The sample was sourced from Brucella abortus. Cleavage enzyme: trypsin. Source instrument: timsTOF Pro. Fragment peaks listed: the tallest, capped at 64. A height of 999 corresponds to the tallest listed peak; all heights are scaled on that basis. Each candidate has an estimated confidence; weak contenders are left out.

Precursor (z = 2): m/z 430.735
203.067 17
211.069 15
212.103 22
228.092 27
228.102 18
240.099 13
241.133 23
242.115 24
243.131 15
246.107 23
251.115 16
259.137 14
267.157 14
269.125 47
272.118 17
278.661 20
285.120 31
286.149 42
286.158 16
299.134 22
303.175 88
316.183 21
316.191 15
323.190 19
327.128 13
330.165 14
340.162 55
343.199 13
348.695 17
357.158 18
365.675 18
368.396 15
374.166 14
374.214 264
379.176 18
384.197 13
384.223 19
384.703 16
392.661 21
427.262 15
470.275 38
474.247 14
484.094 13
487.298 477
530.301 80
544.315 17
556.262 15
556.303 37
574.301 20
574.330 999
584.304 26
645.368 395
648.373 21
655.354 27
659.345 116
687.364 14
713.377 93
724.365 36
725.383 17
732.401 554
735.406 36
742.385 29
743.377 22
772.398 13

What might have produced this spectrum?
1. GASASLAQR 99%

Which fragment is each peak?
574.330 [y5+] | 732.401 [y7+] | 487.298 [y4+] | 645.368 [y6+] | 374.214 [y3+] | 303.175 [y2+] | 269.125 [b4-H2O+] | 286.149 [y2-NH3+] | 470.275 [y4-NH3+] | 246.107 [internal-SAS] | 278.661 [y5-H2O++] | 323.190 [y6++] | 374.166 [b5+] | 343.199 [internal-ASLA]

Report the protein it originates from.
Uncharacterized protein (BruAb1_1798, Q57B70), residues 1458 to 1466.

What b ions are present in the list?
b5.

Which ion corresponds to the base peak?
Peak m/z 574.330 -> y5+: the last 5 residues (SLAQR), charge 1+.